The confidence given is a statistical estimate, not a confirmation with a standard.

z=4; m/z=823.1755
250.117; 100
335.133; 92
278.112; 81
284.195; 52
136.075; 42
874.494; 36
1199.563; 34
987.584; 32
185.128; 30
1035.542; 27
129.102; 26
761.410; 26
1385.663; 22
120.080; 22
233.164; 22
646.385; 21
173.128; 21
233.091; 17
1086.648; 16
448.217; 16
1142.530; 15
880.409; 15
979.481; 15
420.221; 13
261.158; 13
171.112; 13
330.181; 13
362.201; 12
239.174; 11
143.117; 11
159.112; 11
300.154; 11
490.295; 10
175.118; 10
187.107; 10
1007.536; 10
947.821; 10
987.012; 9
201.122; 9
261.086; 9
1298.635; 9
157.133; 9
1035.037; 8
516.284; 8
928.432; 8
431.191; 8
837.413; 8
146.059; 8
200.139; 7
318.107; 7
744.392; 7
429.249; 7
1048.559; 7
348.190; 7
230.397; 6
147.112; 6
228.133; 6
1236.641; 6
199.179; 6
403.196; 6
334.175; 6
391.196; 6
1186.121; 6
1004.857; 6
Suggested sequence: NYGILADATEQVGQHKDAYQVILDGVKGGTK isolated at M+1
Conf.: medium
Next best: NYGILADATEQ(+0.98)VGQHKDAYQVILDGVKGGTK (very low)
The 1 Da shift has two readings: isotope or deamidation.
Protein: Apoptosis inhibitor 5 (API5, Q9BZZ5) | Protein's organism: Homo sapiens | Measured neutral mass: 3288.673 Da (M+1 peak)
Annotation for the first candidate:
  250.12 a2
  335.13 b3
  278.11 b2
  284.20 int GIL
  136.08 imm. Y
  874.49 y9
  987.58 y10
  185.13 int LA
  129.10 y1-H2O
  761.41 y8
  646.39 y7
  1086.65 y11
  448.22 b4
  420.22 a4
  171.11 int GI
  362.20 y4
  143.12 int GI-CO
  300.15 int LAD
  490.30 y5
  1007.54 y19++
  947.82 y27+++
  261.09 b2-NH3
  157.13 int LA-CO
  431.19 b4-NH3
  200.14 int QV-CO
  318.11 b3-NH3
  1048.56 y20-NH3++
  147.11 y1
  228.13 int QV
  334.18 int YGI
  391.20 int YQV

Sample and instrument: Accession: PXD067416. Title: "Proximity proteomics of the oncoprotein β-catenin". Source species: Homo sapiens. Experimental condition: strain: HEK293T; material: cells, streptavidin pull-down of biotinylated proteins; treatment: biotin; dose: 500 µM biotin; time: 3 h biotin labelling; medium: DMEM with 10% fetal bovine serum. Cleavage enzyme: trypsin. Recorded with HCD fragmentation (instrument: LTQ Orbitrap Velos).